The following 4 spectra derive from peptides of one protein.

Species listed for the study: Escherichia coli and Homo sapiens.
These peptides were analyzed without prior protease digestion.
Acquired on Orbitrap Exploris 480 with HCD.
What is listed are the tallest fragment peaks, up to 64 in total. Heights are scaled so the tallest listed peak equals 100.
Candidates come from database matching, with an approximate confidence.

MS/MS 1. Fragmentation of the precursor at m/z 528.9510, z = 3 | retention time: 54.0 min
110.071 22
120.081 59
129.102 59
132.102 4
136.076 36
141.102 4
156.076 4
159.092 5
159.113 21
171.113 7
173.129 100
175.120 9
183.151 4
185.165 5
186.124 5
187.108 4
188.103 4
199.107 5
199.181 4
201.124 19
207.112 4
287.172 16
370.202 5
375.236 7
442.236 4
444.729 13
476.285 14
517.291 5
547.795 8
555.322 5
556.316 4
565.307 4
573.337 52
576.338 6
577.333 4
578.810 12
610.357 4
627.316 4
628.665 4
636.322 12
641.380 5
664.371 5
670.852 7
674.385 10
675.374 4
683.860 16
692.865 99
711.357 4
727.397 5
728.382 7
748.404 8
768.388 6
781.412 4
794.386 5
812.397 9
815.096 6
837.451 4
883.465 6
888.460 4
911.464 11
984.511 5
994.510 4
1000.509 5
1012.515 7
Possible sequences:
1) SILDRYYTPTISR, confident, 99%
Peaks accounted for:
110.071 22 none
120.081 59 none
129.102 59 none
132.102 4 none
136.076 36 imm Y
141.102 4 none
156.076 4 none
159.092 5 none
159.113 21 none
171.113 7 internal-TP-CO
173.129 100 a2
175.120 9 y1
183.151 4 none
185.165 5 none
186.124 5 none
187.108 4 none
188.103 4 none
199.107 5 internal-TP
199.181 4 none
201.124 19 b2
207.112 4 none
287.172 16 y5++
370.202 5 none
375.236 7 y3
442.236 4 none
444.729 13 none
476.285 14 y4
517.291 5 none
547.795 8 none
555.322 5 y5-H2O
556.316 4 y5-NH3
565.307 4 none
573.337 52 y5
576.338 6 none
577.333 4 none
578.810 12 y9++
610.357 4 none
627.316 4 y10-H2O++
628.665 4 none
636.322 12 y10++
641.380 5 none
664.371 5 none
670.852 7 none
674.385 10 y6
675.374 4 none
683.860 16 y11-H2O++
692.865 99 y11++
711.357 4 none
727.397 5 none
728.382 7 none
748.404 8 b6
768.388 6 none
781.412 4 none
794.386 5 none
812.397 9 none
815.096 6 none
837.451 4 y7
883.465 6 a7
888.460 4 none
911.464 11 b7
984.511 5 a8
994.510 4 b8-H2O
1000.509 5 y8
1012.515 7 b8

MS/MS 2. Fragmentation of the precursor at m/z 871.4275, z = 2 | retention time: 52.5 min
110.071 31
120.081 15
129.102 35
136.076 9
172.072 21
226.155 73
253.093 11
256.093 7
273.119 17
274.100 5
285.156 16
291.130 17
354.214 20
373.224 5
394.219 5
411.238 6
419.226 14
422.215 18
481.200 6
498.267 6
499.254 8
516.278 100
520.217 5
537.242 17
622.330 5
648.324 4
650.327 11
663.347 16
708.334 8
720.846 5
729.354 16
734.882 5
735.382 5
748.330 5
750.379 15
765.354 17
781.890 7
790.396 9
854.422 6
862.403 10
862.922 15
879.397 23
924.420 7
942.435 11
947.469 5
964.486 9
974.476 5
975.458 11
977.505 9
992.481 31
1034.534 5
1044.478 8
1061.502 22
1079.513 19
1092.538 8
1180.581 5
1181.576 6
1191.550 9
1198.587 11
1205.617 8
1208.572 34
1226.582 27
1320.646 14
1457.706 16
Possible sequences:
1) NGIHDLDNISFPKQGS, confident, 99%
Peaks accounted for:
110.071 31 imm H
120.081 15 imm F
129.102 35 none
136.076 9 none
172.072 21 b2
226.155 73 internal-PK
253.093 11 internal-HD
256.093 7 none
273.119 17 y3-H2O
274.100 5 y3-NH3
285.156 16 b3
291.130 17 y3
354.214 20 internal-PKQ
373.224 5 internal-FPK
394.219 5 a4
411.238 6 internal-PKQG
419.226 14 y4
422.215 18 b4
481.200 6 none
498.267 6 y5-H2O
499.254 8 y5-NH3
516.278 100 y5
520.217 5 b5-NH3
537.242 17 b5
622.330 5 a6
648.324 4 none
650.327 11 b6
663.347 16 y6
708.334 8 none
720.846 5 y13-NH3++
729.354 16 y13++
734.882 5 none
735.382 5 none
748.330 5 b7-NH3
750.379 15 y7
765.354 17 b7
781.890 7 b14-NH3++
790.396 9 b14++
854.422 6 none
862.403 10 none
862.922 15 precursor-NH3++
879.397 23 b8
924.420 7 none
942.435 11 none
947.469 5 none
964.486 9 a9
974.476 5 b9-H2O
975.458 11 b9-NH3
977.505 9 y9
992.481 31 b9
1034.534 5 none
1044.478 8 none
1061.502 22 b10-H2O
1079.513 19 b10
1092.538 8 y10
1180.581 5 none
1181.576 6 none
1191.550 9 none
1198.587 11 a11
1205.617 8 y11
1208.572 34 b11-H2O
1226.582 27 b11
1320.646 14 y12
1457.706 16 y13

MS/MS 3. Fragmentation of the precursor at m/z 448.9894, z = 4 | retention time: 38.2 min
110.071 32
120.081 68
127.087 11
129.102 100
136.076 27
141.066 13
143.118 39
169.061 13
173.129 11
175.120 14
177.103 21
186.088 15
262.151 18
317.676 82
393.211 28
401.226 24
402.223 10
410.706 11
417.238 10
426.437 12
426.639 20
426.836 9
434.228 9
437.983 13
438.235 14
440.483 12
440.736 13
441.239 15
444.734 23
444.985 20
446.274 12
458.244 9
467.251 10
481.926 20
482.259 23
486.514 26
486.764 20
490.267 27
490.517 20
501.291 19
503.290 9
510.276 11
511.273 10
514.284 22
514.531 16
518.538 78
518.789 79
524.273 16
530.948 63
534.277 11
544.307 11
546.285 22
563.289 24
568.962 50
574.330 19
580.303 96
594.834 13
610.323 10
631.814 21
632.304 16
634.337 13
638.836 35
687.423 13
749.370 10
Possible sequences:
1) ANFTRRNLADCLRSR, confident, 99%
Peaks accounted for:
110.071 32 none
120.081 68 imm F
127.087 11 none
129.102 100 none
136.076 27 none
141.066 13 none
143.118 39 none
169.061 13 b2-NH3
173.129 11 none
175.120 14 y1
177.103 21 none
186.088 15 b2
262.151 18 y2
317.676 82 y5++
393.211 28 none
401.226 24 y3-NH3
402.223 10 none
410.706 11 y7++
417.238 10 none
426.437 12 none
426.639 20 none
426.836 9 none
434.228 9 none
437.983 13 none
438.235 14 none
440.483 12 none
440.736 13 none
441.239 15 none
444.734 23 precursor-NH3++++
444.985 20 precursor-NH3++++ isotope
446.274 12 none
458.244 9 y8-H2O++
467.251 10 y8++
481.926 20 none
482.259 23 none
486.514 26 none
486.764 20 none
490.267 27 none
490.517 20 none
501.291 19 none
503.290 9 none
510.276 11 none
511.273 10 b13+++
514.284 22 b9-NH3++
514.531 16 none
518.538 78 none
518.789 79 none
524.273 16 y9++
530.948 63 none
534.277 11 none
544.307 11 none
546.285 22 none
563.289 24 none
568.962 50 none
574.330 19 none
580.303 96 b10++
594.834 13 none
610.323 10 none
631.814 21 b11++
632.304 16 none
634.337 13 y5
638.836 35 none
687.423 13 none
749.370 10 y6

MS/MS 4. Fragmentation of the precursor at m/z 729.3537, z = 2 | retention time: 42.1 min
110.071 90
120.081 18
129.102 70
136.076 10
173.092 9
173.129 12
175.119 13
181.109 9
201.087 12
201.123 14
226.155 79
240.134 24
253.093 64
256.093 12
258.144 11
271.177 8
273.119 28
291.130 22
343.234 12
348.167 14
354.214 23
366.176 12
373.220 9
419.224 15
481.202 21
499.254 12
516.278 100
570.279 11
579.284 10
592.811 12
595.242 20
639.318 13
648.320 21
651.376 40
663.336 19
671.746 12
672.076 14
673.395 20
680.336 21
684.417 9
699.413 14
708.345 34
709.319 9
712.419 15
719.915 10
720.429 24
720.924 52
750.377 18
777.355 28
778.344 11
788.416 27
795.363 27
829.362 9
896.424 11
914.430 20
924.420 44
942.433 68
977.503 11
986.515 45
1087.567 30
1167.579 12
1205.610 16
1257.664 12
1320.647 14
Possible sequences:
1) HDLDNISFPKQGS, confident, 99%
Peaks accounted for:
110.071 90 imm H
120.081 18 imm F
129.102 70 none
136.076 10 none
173.092 9 none
173.129 12 internal-IS-CO
175.119 13 none
181.109 9 none
201.087 12 none
201.123 14 internal-IS
226.155 79 internal-PK
240.134 24 none
253.093 64 b2
256.093 12 none
258.144 11 none
271.177 8 none
273.119 28 y3-H2O
291.130 22 y3
343.234 12 none
348.167 14 b3-H2O
354.214 23 internal-PKQ
366.176 12 b3
373.220 9 internal-FPK
419.224 15 y4
481.202 21 b4
499.254 12 y5-NH3
516.278 100 y5
570.279 11 none
579.284 10 none
592.811 12 none
595.242 20 b5
639.318 13 b11-H2O++
648.320 21 b11++
651.376 40 none
663.336 19 y6
671.746 12 none
672.076 14 none
673.395 20 none
680.336 21 none
684.417 9 none
699.413 14 none
708.345 34 none
709.319 9 none
712.419 15 none
719.915 10 none
720.429 24 none
720.924 52 none
750.377 18 y7
777.355 28 b7-H2O
778.344 11 b7-NH3
788.416 27 none
795.363 27 b7
829.362 9 none
896.424 11 none
914.430 20 a8
924.420 44 b8-H2O
942.433 68 b8
977.503 11 y9
986.515 45 none
1087.567 30 none
1167.579 12 b10
1205.610 16 y11
1257.664 12 none
1320.647 14 y12

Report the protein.
Proteasome subunit beta type-2 (PSMB2, P49721, Homo sapiens).

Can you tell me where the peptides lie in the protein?
ANFTRRNLADCLRSR (81-95), SILDRYYTPTISR (141-153), NGIHDLDNISFPKQGS (186-201), HDLDNISFPKQGS (189-201).

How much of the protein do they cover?
Sequence coverage is 22% (44 of 201 residues).